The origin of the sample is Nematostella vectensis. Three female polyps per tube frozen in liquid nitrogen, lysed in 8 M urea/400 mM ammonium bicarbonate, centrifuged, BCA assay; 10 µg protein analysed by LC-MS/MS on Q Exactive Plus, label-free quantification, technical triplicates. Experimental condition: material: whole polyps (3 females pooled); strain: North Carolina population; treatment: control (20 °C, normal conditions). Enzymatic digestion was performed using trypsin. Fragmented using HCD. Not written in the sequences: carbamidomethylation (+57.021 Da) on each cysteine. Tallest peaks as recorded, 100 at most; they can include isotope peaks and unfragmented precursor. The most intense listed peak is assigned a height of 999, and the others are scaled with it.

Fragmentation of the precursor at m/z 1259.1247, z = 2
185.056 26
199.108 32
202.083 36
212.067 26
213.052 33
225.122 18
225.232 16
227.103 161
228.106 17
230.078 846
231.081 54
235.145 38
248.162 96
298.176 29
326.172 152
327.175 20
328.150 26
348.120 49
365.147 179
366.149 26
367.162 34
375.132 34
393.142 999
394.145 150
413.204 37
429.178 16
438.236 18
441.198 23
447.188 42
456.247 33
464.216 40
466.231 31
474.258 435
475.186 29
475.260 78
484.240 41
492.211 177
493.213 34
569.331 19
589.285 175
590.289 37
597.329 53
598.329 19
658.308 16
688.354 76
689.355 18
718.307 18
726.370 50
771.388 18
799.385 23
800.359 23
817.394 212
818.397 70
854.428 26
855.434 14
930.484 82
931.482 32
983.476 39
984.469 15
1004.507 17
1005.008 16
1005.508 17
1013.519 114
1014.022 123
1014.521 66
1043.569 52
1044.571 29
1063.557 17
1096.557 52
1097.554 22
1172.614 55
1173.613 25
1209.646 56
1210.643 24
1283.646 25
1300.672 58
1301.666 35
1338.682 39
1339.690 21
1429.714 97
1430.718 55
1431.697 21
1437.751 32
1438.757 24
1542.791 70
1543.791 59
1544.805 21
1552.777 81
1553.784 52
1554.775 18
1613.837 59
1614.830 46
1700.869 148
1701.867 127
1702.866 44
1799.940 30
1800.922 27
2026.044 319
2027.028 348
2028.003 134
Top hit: DNYVPEVSALEQELIEVDPETK - 99%
PTMs: none; Chemical formula: C110H173N25O42; Calculated monoisotopic mass: 2516.2170 Da; Precursor mass error: +7.1 ppm; Backbone bonds with an ion: 16 of 21; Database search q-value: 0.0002; Source protein: Small ribosomal subunit protein eS17 (NEMVEDRAFT_v1g192160, A7SPQ4); Observed mass: 2516.235 Da
Fragment ions: [(199.108, "internal PE-CO"), (202.083, "a2+"), (212.067, "b2-H2O+"), (213.052, "b2-NH3+"), (227.103, "internal PE"), (228.106, "internal PE isotope"), (230.078, "b2+"), (231.081, "b2+ isotope"), (248.162, "y2+"), (326.172, "internal VPE"), (327.175, "internal VPE isotope"), (328.150, "internal PET"), (365.147, "a3+"), (366.149, "a3+ isotope"), (375.132, "b3-H2O+"), (393.142, "b3+"), (394.145, "b3+ isotope"), (413.204, "internal PEVS"), (441.198, "internal EVDP"), (456.247, "y4-H2O+"), (464.216, "a4+"), (474.258, "y4+"), (475.186, "b4-NH3+"), (475.260, "y4+ isotope"), (484.240, "internal PEVSA"), (492.211, "b4+"), (493.213, "b4+ isotope"), (589.285, "y5+"), (590.289, "y5+ isotope"), (597.329, "internal PEVSAL"), (598.329, "internal PEVSAL isotope"), (688.354, "y6+"), (689.355, "y6+ isotope"), (718.307, "b6+"), (799.385, "y7-H2O+"), (800.359, "b7-NH3+"), (817.394, "y7+"), (818.397, "y7+ isotope"), (930.484, "y8+"), (931.482, "y8+ isotope"), (1004.507, "y18-H2O++"), (1005.008, "y18-H2O++ isotope"), (1005.508, "y18-H2O++ 2nd isotope"), (1013.519, "y18++"), (1014.022, "y18++ isotope"), (1014.521, "y18++ 2nd isotope"), (1043.569, "y9+"), (1044.571, "y9+ isotope"), (1172.614, "y10+"), (1173.613, "y10+ isotope"), (1283.646, "y11-NH3+"), (1300.672, "y11+"), (1301.666, "y11+ isotope"), (1429.714, "y12+"), (1430.718, "y12+ isotope"), (1542.791, "y13+"), (1543.791, "y13+ isotope"), (1544.805, "y13+ 2nd isotope"), (1613.837, "y14+"), (1614.830, "y14+ isotope"), (1799.940, "y16+"), (2026.044, "y18+")]